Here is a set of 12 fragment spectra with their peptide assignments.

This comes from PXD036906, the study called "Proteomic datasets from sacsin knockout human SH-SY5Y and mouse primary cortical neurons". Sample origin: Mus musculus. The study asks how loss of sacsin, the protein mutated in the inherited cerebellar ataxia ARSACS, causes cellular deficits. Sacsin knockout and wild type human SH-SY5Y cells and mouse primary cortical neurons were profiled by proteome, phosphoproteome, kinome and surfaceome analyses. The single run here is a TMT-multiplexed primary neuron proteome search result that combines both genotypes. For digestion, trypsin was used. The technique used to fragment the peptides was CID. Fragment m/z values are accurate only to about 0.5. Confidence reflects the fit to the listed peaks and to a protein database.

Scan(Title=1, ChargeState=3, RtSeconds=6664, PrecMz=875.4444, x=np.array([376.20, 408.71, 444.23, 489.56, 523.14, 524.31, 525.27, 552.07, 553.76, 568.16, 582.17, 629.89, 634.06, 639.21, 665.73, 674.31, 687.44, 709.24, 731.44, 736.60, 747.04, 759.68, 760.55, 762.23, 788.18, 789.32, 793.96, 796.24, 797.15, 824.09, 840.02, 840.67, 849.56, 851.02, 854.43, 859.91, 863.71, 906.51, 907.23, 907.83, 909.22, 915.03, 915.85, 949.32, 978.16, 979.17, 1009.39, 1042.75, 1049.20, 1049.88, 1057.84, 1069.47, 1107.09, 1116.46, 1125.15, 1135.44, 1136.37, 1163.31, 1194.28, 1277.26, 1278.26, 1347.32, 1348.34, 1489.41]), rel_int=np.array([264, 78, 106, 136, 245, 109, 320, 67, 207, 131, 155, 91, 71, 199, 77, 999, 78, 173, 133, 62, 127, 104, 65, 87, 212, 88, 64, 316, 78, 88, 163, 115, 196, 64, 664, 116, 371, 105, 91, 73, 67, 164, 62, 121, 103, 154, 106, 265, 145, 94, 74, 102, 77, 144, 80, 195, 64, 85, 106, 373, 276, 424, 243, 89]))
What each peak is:
  674.31 y9^2
  1347.32 y9
  1277.26 b11
  525.27 b8^2
  796.24 y4
  1278.26 b11 M+1
  376.20 y1
  523.14 y2
  1348.34 y9 M+1
  788.18 y12^2
  553.76 b9^2
  639.21 b11^2
  1135.44 y7
  709.24 y3
  915.03 b16^2
  582.17 b10^2
  1049.20 b8
  731.44 y10^2
  568.16 y7^2
  949.32 b17-H2O^2
  524.31 y2 M+1
  759.68 y11^2
  978.16 b7
  907.23 b6
  1489.41 b13
  824.09 y13^2
  1163.31 b10
  1125.15 b19^2
  797.15 y4 M+1
  634.06 b4
  909.22 y5
  793.96 b14^2
  1136.37 y7 M+1
Call: (tmt)-TATMLC(cam)AAGGNPDPEISWFK(tmt), almost certain, 99%
Formula: C111[13C]8H184N26[15N]2O34S2 | Theoretical neutral mass: 2623.3180 Da | Precursor neutral mass: 2623.311 Da

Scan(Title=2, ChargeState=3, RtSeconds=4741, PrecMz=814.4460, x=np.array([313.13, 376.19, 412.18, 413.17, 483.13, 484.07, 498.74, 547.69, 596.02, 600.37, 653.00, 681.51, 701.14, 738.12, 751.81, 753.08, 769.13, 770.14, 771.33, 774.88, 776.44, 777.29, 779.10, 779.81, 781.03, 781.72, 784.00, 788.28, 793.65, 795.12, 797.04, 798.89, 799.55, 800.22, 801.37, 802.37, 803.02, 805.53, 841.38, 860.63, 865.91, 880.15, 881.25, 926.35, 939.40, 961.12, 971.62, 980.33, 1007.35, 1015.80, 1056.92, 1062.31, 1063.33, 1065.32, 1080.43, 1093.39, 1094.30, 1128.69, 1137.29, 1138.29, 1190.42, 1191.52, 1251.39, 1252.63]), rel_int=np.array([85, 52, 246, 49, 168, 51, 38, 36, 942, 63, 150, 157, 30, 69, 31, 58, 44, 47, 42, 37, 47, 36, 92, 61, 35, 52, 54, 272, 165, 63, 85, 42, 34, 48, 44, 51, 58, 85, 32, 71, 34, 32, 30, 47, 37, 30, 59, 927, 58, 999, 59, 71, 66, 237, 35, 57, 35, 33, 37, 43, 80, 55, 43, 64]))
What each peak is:
  1015.80 y19^2
  596.02 y9^2
  980.33 y18^2
  412.18 b4
  1065.32 y20^2
  483.13 b5
  793.65 b9
  681.51 y11^2
  653.00 y10^2
  313.13 b3
  1190.42 y9
  738.12 y12^2
  600.37 y3-H2O
  1191.52 y9 M+1
  376.19 y1
  802.37 y5
  484.07 b5 M+1
  413.17 b4 M+1
  1080.43 b12
Call: (ac)-AAQVAPAAASSLGNPPPPPSELK(tmt), almost certain, 99%
Formula: C106[13C]4H178N27[15N]O34 | Theoretical neutral mass: 2440.3165 Da | Precursor neutral mass: 2440.316 Da

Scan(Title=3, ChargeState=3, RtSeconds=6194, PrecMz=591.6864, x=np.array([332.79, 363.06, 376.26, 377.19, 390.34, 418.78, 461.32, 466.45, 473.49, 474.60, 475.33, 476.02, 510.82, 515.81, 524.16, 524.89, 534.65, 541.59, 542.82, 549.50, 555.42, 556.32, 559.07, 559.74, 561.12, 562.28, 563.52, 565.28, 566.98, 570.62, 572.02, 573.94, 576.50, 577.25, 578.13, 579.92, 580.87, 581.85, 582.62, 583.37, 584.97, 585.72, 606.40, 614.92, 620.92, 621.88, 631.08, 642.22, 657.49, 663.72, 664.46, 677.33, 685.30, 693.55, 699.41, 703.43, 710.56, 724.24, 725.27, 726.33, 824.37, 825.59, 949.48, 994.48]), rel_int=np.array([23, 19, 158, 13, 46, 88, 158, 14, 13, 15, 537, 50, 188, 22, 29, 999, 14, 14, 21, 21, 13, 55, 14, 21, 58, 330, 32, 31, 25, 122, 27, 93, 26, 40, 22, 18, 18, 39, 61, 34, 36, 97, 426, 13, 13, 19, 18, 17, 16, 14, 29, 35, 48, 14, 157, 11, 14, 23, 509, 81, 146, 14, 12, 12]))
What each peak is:
  524.89 b8^2
  475.33 b7^2
  725.27 y3
  606.40 b9^2
  562.28 y2
  376.26 y1
  699.41 b10^2
  824.37 y4
  585.72 precursor-H2O^3
  418.78 b6^2
  726.33 y3 M+1
  390.34 b5^2
  664.46 b4
  332.79 b4^2
  377.19 y1 M+1
Call: (tmt)-ALLHDGLVYWK(tmt), almost certain, 99%
Formula: C80[13C]8H135N17[15N]2O19 | Theoretical neutral mass: 1772.0391 Da | Precursor neutral mass: 1772.037 Da

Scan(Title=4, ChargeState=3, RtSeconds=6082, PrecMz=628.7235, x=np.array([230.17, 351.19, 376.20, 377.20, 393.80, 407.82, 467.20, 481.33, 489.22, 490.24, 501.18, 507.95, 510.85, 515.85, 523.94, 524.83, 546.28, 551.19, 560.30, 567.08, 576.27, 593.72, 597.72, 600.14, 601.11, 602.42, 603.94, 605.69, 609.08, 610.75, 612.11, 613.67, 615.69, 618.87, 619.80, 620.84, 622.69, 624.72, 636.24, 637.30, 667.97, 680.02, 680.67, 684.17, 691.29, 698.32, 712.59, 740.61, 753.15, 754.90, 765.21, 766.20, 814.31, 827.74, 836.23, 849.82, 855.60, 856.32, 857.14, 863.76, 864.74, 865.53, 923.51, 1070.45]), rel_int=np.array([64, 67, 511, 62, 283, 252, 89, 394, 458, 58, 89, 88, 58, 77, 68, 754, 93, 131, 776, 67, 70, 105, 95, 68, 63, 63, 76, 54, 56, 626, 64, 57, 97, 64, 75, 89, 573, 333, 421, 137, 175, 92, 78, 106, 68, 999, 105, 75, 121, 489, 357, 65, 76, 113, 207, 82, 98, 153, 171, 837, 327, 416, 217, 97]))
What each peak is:
  698.32 b9^2
  560.30 b7^2
  524.83 b6^2
  622.69 precursor-H2O^3
  376.20 y1
  754.90 b10^2
  489.22 y2
  636.24 y3
  481.33 b5^2
  765.21 y4
  624.72 b8^2
  407.82 b4^2
  923.51 y6
  836.23 y5
  637.30 y3 M+1
  551.19 b7-H2O^2
  684.17 b3-NH3
  615.69 b8-H2O^2
  1070.45 y7
  620.84 y9^2
  515.85 b6-H2O^2
  814.31 b4
  351.19 b3^2
  766.20 y4 M+1
  377.20 y1 M+1
  490.24 y2 M+1
Call: (tmt)-K(tmt)GGIFSAEFLK(tmt), almost certain, 99%
Formula: C81[13C]12H149N16[15N]3O21 | Theoretical neutral mass: 1883.1489 Da | Precursor neutral mass: 1883.149 Da

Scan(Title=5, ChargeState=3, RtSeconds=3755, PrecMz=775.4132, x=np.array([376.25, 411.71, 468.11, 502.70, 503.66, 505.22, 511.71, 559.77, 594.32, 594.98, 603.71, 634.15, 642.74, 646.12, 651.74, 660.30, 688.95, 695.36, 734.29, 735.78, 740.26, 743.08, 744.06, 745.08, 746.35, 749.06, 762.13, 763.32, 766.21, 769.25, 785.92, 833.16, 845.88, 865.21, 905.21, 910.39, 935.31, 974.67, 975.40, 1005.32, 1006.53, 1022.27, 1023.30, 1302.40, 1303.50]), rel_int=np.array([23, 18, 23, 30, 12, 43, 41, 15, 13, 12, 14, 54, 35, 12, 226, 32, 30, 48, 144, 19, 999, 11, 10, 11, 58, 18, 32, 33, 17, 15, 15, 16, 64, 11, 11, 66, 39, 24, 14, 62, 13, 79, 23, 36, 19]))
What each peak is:
  1022.27 b7
  910.39 b15^2
  845.88 b14^2
  746.35 b12^2
  634.15 y3
  695.36 y11^2
  505.22 y2
  511.71 b7^2
  935.31 b6
  1302.40 y10
  642.74 y10-H2O^2
  762.13 y4
  660.30 b10^2
  688.95 b11^2
  974.67 b16^2
  1023.30 b7 M+1
  376.25 y1
  468.11 b6^2
  1303.50 y10 M+1
Call: (tmt)-HINNNLSPSLGDAQEEK(tmt), almost certain, 99%
Formula: C93[13C]8H164N26[15N]2O34 | Theoretical neutral mass: 2323.2174 Da | Precursor neutral mass: 2323.218 Da

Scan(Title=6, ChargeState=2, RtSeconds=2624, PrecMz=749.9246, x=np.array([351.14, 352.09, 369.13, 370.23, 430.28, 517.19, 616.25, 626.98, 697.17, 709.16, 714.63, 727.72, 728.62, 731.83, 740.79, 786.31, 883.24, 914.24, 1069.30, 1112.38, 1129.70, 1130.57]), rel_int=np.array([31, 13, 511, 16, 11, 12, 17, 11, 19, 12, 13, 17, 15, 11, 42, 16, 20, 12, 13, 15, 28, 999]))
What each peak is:
  1130.57 b9
  369.13 y3
  740.79 precursor-H2O^2
  351.14 y3-H2O
  370.23 y3 M+1
Call: (tmt)-TVSVGLQTDPPR, almost certain, 99%
Formula: C62[13C]4H112N17[15N]O21 | Theoretical neutral mass: 1497.8354 Da | Precursor neutral mass: 1497.835 Da

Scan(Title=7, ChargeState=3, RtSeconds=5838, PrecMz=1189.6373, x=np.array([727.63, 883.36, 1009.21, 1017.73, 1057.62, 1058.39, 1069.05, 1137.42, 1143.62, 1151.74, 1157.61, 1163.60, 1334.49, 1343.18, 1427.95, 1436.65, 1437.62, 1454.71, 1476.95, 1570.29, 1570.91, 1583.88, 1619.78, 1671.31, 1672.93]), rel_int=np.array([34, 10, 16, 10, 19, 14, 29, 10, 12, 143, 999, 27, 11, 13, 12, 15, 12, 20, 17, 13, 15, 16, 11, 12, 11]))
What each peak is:
  1151.74 b9
  727.63 y12^2
  1069.05 y16^2
  1163.60 b17^2
Call: (tmt)-TPLENVPGNLS(ph)PIK(tmt)DPDRLLQDVDINR, highly likely, 90%
Formula: C147[13C]8H259N40[15N]2O51P | Theoretical neutral mass: 3565.8911 Da | Precursor neutral mass: 3565.890 Da

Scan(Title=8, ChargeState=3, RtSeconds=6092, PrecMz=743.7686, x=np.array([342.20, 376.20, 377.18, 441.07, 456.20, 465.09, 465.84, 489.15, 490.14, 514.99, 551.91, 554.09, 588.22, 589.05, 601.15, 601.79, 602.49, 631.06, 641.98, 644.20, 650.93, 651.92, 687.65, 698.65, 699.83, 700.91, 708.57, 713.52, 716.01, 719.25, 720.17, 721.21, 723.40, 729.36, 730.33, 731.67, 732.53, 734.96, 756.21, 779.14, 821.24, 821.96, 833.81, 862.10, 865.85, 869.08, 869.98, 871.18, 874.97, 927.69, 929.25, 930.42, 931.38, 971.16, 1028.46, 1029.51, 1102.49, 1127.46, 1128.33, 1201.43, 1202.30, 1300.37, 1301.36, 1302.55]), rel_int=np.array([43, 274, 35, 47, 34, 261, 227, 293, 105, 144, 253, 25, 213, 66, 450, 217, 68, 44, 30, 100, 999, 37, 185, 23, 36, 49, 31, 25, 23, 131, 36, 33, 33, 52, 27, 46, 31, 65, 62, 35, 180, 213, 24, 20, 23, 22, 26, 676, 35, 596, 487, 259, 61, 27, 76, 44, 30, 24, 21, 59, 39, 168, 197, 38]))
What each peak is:
  650.93 b10^2
  871.18 b14^2
  927.69 b15^2
  929.25 y6
  601.15 b9^2
  489.15 y2
  376.20 y1
  465.09 y6^2
  930.42 y6 M+1
  551.91 b8^2
  588.22 y3
  821.24 b13^2
  1300.37 b10
  514.99 y7^2
  719.25 y4
  490.14 y2 M+1
  644.20 b4-NH3
  1028.46 y7
  589.05 y3 M+1
  1201.43 b9
  1029.51 y7 M+1
  1202.30 b9 M+1
  720.17 y4 M+1
  377.18 y1 M+1
  1102.49 b8
  1127.46 y8
  1128.33 y8 M+1
Call: (tmt)-NTESDVNLVVPLMVIK(tmt), almost certain, 99%
Formula: C94[13C]8H175N21[15N]2O29S | Theoretical neutral mass: 2228.2856 Da | Precursor neutral mass: 2228.284 Da

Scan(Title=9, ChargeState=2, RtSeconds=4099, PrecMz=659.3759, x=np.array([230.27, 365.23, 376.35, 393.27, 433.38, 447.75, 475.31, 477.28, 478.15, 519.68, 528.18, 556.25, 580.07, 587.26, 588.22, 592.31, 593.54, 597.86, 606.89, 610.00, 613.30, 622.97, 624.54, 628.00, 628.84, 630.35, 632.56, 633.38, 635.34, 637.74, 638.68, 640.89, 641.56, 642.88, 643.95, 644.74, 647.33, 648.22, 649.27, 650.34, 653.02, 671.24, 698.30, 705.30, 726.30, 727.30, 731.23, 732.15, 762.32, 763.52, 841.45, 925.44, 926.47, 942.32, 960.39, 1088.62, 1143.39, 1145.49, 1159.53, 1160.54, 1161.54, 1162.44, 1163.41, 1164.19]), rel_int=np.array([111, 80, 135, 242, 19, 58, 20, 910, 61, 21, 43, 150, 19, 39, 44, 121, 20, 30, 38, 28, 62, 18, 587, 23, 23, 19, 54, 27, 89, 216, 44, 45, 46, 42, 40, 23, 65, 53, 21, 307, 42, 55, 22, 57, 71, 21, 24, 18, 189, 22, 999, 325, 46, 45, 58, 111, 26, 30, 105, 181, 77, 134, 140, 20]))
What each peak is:
  841.45 b5
  477.28 y2
  925.44 y6
  650.34 precursor-H2O^2
  393.27 b1
  762.32 y5
  556.25 b2
  376.35 y1
  592.31 y3
  365.23 a1
  726.30 b4
  613.30 b3
  478.15 y2 M+1
  705.30 y4
  926.47 y6 M+1
  942.32 b6
  528.18 a2
  763.52 y5 M+1
  727.30 b4 M+1
Call: (tmt)-YYGLDTK(tmt), almost certain, 99%
Formula: C56[13C]8H98N10[15N]2O17 | Theoretical neutral mass: 1316.7382 Da | Precursor neutral mass: 1316.737 Da

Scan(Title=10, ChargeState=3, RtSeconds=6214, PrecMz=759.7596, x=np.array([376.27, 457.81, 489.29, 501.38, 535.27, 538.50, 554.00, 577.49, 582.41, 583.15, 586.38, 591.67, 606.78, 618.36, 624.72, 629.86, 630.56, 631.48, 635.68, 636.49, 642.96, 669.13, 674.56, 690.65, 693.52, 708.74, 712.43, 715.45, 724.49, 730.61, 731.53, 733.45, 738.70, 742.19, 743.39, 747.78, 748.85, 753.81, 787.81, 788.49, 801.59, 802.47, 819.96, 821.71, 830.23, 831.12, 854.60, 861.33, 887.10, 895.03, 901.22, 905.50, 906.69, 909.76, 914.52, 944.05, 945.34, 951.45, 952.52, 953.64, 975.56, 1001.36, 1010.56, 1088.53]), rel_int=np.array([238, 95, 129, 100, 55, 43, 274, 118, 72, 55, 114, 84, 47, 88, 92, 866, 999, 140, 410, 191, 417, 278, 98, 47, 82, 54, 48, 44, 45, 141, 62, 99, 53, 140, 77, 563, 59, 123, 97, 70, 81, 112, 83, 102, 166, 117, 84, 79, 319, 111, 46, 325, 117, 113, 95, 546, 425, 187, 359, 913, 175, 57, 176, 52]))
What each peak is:
  642.96 b12-H2O^2
  376.27 y1
  975.56 y6
  489.29 y2
  753.81 precursor-H2O^3
  895.03 b16^2 or y15-H2O^2
  821.71 b15-H2O^2
  501.38 b9^2
  914.52 b8
  618.36 y3
  861.33 y5
  712.43 b6-H2O
Call: (tmt)-AGITSALASSTLNNEELK(tmt), almost certain, 99%
Formula: C92[13C]8H171N23[15N]2O34 | Theoretical neutral mass: 2276.2629 Da | Precursor neutral mass: 2276.257 Da

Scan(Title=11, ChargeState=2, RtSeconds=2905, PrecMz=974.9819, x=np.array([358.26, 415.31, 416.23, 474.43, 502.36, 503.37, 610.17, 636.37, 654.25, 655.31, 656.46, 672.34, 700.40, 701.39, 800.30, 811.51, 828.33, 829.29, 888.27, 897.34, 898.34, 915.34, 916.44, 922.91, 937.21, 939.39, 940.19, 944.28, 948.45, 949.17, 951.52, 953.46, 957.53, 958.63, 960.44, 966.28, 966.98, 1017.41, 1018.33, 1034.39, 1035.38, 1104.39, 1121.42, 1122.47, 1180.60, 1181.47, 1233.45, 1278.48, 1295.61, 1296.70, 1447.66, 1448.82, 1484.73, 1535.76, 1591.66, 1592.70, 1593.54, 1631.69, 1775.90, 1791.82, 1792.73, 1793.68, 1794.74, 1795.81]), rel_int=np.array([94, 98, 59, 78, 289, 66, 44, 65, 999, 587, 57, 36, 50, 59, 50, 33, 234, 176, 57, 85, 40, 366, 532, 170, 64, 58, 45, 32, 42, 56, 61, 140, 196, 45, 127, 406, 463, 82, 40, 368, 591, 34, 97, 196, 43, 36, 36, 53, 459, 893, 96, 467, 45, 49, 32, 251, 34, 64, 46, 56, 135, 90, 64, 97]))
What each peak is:
  654.25 y6
  1295.61 b11
  966.28 precursor-H2O^2
  1034.39 y10
  915.34 b7
  502.36 b3
  828.33 b6
  415.31 b2
  1121.42 y11
  1447.66 y14
  358.26 b1
  897.34 b7-H2O
  1017.41 y10-NH3
  503.37 b3 M+1
  636.37 y6-H2O
  1278.48 b11-NH3
  800.30 a6
  700.40 b5
  1180.60 b10
  1018.33 y10-NH3 M+1
  1181.47 b10 M+1
  672.34 a5
  1104.39 y11-NH3
  1591.66 y16
Call: (tmt)-QGSPTQSPPADTSFGSR, almost certain, 99%
Formula: C79[13C]4H130N23[15N]O30 | Theoretical neutral mass: 1947.9489 Da | Precursor neutral mass: 1947.949 Da

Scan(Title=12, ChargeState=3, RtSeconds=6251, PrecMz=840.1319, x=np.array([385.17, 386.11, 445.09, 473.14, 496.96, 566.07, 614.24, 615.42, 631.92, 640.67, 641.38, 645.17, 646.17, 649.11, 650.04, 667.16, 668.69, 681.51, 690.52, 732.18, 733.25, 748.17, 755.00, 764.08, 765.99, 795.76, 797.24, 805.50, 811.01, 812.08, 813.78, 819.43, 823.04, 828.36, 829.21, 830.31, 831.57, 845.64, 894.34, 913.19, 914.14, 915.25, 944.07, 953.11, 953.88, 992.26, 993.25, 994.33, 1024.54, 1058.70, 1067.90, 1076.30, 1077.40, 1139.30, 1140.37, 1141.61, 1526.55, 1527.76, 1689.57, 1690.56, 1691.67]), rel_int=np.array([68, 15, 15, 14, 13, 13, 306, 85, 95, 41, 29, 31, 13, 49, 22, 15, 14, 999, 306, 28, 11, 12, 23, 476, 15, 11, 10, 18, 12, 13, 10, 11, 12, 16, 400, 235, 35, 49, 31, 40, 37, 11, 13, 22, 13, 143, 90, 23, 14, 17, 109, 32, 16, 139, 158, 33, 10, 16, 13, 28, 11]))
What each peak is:
  681.51 b11-H2O^2
  764.08 b12^2
  829.21 y7
  614.24 b4
  690.52 b11^2
  830.31 y7 M+1
  992.26 y8
  1139.30 y9
  1067.90 b17^2
  631.92 b10-H2O^2
  993.25 y8 M+1
  615.42 b4 M+1
  385.17 y3
  845.64 b13^2
  640.67 b10^2
  645.17 y5
  894.34 b14^2
  732.18 y6
  755.00 b12-H2O^2
  953.11 y16^2
  386.11 y3 M+1
  646.17 y5 M+1
  733.25 y6 M+1
Call: (tmt)-SALIPPLEETVFYPSPYPIR, highly likely, 90%
Formula: C118[13C]4H185N24[15N]O32 | Theoretical neutral mass: 2517.3722 Da | Precursor neutral mass: 2517.374 Da